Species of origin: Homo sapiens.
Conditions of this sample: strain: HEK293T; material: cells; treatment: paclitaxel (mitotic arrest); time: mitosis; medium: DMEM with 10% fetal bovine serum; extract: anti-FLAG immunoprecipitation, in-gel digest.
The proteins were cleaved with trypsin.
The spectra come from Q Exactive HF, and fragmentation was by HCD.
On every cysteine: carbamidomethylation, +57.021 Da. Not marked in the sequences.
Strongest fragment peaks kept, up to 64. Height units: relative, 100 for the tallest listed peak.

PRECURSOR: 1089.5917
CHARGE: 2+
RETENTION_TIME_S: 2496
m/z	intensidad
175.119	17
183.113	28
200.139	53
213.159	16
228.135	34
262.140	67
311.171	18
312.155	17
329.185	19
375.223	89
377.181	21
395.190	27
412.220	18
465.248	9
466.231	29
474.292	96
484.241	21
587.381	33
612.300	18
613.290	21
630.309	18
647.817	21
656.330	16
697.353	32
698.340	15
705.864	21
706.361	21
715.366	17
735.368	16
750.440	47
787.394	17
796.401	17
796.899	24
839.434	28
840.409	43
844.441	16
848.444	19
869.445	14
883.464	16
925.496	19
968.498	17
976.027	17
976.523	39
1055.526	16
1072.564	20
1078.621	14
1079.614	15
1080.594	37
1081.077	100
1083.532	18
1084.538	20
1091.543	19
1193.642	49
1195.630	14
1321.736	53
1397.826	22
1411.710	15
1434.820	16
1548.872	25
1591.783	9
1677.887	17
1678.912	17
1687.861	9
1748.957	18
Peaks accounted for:
| m/z | ion |
|---|---|
| 262.140 | y2+ +DK |
| 375.223 | y3+ +L |
| 474.292 | y4+ +V |
| 587.381 | y5+ +I |
| 750.440 | y6+ +Y |
| 1078.621 | y9+ +QTV |
| 1193.642 | y10+ +D |
| 1321.736 | y11+ +K |
| 1434.820 | y12+ +L |
| 1548.872 | y13+ +N |
| 1677.887 | y14+ +E |
| 1748.957 | y15+ +A |
| 925.496 | y16++ +T |
| 976.027 | y17++ +T |
| 228.135 | b2+ +QV |
| 329.185 | b3+ +T |
| 630.309 | b6+ +TAE |
| 1591.783 | b14+ |
| 796.401 | b14++ |
| 311.171 | b3-H2O+ |
| 312.155 | b3-NH3+ |
| 412.220 | b4-H2O+ |
| 484.241 | b5-NH3+ |
| 612.300 | b6-H2O+ |
| 613.290 | b6-NH3+ |
| 839.434 | b8-H2O+ |
| 840.409 | b8-NH3+ |
| 968.498 | b9-NH3+ |
| 1083.532 | b10-NH3+ |
| 656.330 | b12-H2O++ |
| 1411.710 | b13-NH3+ |
| 705.864 | b13-H2O++ |
| 706.361 | b13-NH3++ |
| 787.394 | b14-H2O++ |
| 1687.861 | b15-NH3+ |
| 844.441 | b15-NH3++ |
| 200.139 | a2+ |
| 1080.594 | prec-H2O++ |
| 1081.077 | prec-NH3++ |
| 213.159 | int(IV) |
| 796.899 | b14++ 13C |
| 1084.538 | b10-NH3+ 13C |
Candidate: QVTTAENLKDQTVYIVLDK
P(correct): 99%
Modifications: none; Calculated monoisotopic mass: 2177.1580 Da; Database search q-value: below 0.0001; From protein: Origin recognition complex subunit 5 (ORC5, O43913); Position in protein: 108-126; Organism: Homo sapiens; Observed mass: 2177.169 Da